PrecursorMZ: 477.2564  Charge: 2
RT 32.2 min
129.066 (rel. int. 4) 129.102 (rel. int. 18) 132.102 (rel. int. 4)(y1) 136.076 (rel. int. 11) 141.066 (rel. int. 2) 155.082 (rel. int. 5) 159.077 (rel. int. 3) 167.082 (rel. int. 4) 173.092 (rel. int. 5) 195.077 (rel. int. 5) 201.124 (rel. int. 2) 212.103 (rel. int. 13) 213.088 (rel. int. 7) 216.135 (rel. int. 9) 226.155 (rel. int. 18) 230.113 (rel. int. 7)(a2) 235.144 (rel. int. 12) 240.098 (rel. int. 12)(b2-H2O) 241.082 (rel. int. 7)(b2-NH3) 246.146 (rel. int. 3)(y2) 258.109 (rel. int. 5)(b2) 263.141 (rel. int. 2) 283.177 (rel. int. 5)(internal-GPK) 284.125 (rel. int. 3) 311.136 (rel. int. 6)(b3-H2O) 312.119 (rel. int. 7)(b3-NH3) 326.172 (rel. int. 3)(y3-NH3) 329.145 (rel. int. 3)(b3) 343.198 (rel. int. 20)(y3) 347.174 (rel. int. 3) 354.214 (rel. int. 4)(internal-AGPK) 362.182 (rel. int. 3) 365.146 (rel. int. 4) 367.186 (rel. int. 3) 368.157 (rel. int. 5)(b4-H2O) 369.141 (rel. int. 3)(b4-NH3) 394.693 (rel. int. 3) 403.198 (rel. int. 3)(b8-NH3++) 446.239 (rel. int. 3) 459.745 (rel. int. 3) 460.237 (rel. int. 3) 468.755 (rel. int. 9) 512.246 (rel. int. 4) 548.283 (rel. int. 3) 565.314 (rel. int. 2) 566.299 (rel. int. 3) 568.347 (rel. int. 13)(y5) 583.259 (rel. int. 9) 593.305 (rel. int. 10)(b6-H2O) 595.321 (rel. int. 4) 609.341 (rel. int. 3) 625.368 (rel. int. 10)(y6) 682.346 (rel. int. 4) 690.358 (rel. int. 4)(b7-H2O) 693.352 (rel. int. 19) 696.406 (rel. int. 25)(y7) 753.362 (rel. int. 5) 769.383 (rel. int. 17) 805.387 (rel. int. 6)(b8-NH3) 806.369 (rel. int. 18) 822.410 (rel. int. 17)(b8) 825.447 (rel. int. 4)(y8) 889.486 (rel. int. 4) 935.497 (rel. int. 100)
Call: QEAGPKPNL
Match confidence: 99%
Calculated monoisotopic mass: 952.4978 Da
Precursor error: +0.5 ppm
Bonds covered: 7 of 8
Taxon: Homo sapiens
Neutral mass: 952.498 Da
Stretches of unproven order: P5-K6

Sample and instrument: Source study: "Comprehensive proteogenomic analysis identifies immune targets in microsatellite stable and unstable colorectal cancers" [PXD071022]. The sample derives from Homo sapiens. Recorded for this sample: material: primary tumor tissue (colon); clinical group: colorectal signet ring cell carcinoma; extract: HLA class I peptides (W6/32 immunoprecipitation). No protease was used to prepare these peptides. Data were collected on Orbitrap Ascend.